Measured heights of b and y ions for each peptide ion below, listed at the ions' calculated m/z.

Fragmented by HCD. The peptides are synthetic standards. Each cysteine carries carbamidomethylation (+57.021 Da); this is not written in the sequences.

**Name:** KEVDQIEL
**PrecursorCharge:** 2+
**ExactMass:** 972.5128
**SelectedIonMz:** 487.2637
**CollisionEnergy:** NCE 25
m/z (Th)	Relative intensity	Ion
713.383	1.00	b6
842.425	0.81	b7
132.102	0.63	y1
600.299	0.63	b5
261.145	0.22	y2
421.716	0.15	b7 2+
357.213	0.12	b3
300.653	0.09	b5 2+
472.240	0.07	b4
374.229	0.04	y3
258.145	0.02	b2
617.314	0.01	y5
502.287	0.01	y4

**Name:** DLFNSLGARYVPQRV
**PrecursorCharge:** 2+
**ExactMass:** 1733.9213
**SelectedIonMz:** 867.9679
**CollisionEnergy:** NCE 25
m/z (Th)	Relative intensity	Ion
810.454	1.00	y14 2+
809.428	0.21	b14 2+
499.299	0.16	y4
1236.637	0.13	b11
761.430	0.04	y6
974.505	0.03	b9
623.357	0.03	y11 2+
229.118	0.03	b2
579.841	0.02	y10 2+
598.367	0.02	y5
577.262	0.02	b5

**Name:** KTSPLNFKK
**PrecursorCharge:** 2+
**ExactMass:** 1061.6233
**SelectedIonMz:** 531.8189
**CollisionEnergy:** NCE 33
m/z (Th)	Relative intensity	Ion
934.536	1.00	y8
833.488	0.99	y7
746.456	0.84	y6
147.113	0.40	y1
916.525	0.28	b8
536.319	0.25	y4
422.276	0.23	y3
275.208	0.22	y2
230.150	0.18	b2
788.430	0.13	b7
373.732	0.11	y6 2+
649.403	0.10	y5
317.182	0.09	b3
641.362	0.08	b6
417.248	0.06	y7 2+
527.319	0.05	b5
467.771	0.05	y8 2+
458.766	0.02	b8 2+
414.235	0.01	b4